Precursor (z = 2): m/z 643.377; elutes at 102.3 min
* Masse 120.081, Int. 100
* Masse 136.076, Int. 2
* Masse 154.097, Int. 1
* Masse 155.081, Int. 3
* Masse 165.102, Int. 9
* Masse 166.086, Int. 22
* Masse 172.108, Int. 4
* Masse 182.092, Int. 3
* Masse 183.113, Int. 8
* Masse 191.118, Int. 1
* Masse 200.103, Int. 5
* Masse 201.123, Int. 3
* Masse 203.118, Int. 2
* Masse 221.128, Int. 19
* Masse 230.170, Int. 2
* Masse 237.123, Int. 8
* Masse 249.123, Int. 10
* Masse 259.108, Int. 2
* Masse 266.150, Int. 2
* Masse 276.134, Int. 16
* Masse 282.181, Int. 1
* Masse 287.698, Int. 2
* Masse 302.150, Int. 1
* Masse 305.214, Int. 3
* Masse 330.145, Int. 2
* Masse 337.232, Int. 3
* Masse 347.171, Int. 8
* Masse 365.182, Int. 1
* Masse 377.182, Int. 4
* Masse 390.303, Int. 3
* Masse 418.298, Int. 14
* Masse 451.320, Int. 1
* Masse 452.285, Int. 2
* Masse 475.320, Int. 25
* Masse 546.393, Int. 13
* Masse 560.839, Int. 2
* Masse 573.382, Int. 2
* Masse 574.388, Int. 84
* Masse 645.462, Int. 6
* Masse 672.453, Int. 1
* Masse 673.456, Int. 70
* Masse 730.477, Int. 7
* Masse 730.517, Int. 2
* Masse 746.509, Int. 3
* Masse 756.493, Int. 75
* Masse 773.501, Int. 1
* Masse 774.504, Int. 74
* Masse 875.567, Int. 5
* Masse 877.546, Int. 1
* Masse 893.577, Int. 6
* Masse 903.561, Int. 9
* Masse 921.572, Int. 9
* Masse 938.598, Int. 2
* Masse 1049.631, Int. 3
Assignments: immonium F = 120.081, b3 = 574.388, b5-H2O = 756.493, b5 = 774.504, b4 = 673.456, b2 = 475.320, y1 = 166.086, internal TF-CO = 221.128, internal FQ = 276.134, b1 = 418.298, a3 = 546.393, internal TF = 249.123, b6 = 921.572, b6-H2O = 903.561, y3-H2O = 347.171, internal VT-H2O = 183.113, y2 = 237.123, a4 = 645.462, a6 = 893.577, internal QA = 200.103, internal TFQ = 377.182, internal QA-CO = 172.108, internal VT = 201.123, a1 = 390.303, b7 = 1049.631, intact tag = 305.214, a5 = 746.509, y3 = 365.182
Matches:
  (tmtpro)-LGVVTFQAF 99%
Modifications: a TMTpro tag on the N-terminus
Monoisotopic mass: 1284.7403 Da
Matched intensity: 91%
Bonds covered: 8 of 8
Protein's organism: Rattus norvegicus
Observed mass: 1284.739 Da

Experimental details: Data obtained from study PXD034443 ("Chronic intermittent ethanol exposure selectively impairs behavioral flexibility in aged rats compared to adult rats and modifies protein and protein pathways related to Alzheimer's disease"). Sample species: Rattus norvegicus. Recorded for this sample: material: hippocampus; time: aged (70 weeks old at start); tmt mix: ethanol gavage and water gavage rats; fraction: 5. Protein cleavage by trypsin. Mass spectrometer used: Q Exactive HF.